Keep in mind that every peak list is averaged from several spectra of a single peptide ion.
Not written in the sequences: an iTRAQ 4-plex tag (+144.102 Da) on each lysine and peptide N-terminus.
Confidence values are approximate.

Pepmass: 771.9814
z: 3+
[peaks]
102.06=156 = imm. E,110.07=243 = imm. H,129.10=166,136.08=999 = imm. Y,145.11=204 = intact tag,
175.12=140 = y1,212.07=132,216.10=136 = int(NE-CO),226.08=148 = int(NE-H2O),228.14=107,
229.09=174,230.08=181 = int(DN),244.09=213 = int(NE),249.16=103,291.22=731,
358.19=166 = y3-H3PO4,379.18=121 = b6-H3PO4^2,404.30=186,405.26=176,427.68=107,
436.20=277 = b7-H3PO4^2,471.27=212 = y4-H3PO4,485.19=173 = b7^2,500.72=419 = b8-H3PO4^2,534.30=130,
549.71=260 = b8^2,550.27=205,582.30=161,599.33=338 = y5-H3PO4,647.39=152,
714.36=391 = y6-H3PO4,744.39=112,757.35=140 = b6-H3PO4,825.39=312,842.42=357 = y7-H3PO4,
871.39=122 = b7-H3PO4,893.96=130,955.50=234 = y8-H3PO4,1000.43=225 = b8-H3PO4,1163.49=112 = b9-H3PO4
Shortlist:
1. S[Phospho]HFSGDNEYIQDQLS[Phospho]NR - 70%
2. SHFS[Phospho]GDNEYIQDQLS[Phospho]NR - 30%
From protein: Protein PFC0760c (PFC0760c, O77384)
Protein positions: 565-581

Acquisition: The specimen is from Plasmodium falciparum. Fragmentation technique: HCD.